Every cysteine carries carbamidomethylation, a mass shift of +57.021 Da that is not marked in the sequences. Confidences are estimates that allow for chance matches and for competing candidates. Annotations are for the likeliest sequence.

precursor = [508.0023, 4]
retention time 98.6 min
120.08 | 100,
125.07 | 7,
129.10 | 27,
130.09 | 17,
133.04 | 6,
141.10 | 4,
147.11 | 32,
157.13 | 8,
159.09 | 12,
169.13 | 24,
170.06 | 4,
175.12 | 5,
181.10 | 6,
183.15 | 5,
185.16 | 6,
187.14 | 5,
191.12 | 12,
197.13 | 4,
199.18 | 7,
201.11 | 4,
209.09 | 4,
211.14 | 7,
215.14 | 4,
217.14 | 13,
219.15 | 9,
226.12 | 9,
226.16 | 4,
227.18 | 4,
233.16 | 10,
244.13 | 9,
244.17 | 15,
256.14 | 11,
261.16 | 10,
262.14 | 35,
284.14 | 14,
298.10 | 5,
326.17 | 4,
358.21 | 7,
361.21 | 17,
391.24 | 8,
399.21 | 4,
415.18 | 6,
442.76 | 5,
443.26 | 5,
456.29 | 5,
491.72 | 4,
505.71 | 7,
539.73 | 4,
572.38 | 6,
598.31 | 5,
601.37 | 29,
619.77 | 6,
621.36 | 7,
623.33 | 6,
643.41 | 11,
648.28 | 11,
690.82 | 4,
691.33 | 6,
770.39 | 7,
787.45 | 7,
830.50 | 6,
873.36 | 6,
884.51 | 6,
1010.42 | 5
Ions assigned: y1 at 147.11; y2 at 262.14; y3 at 361.21; y5 at 621.36; b7 at 873.36; b8 at 1010.42; b8++ at 505.71; b10++ at 619.77; b11++ at 648.28; y1-H2O at 129.10; y1-NH3 at 130.09; y2-H2O at 244.13; b2-H2O at 201.11; a2 at 191.12; internal IL-CO at 199.18; internal IL at 227.18; internal LF-CO at 233.16; internal LF at 261.16; internal CH at 298.10; F immonium at 120.08; C(cam) immonium at 133.04
Match: AFCHEIDHLDGILFVDK
Confidence in the match: almost certain, 99%
PTMs: only the fixed ones
Elemental formula: C92H137N23O27S
Calculated mass: 2027.9775 Da
Intensity explained: 51%
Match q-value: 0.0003
Measured neutral mass: 2027.980 Da

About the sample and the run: Sample details: organism: Clostridium kluyveri-dominated enrichment culture; material: cell pellet; medium: mineral medium. Digest: trypsin. Instrument = Q Exactive; fragmentation = HCD.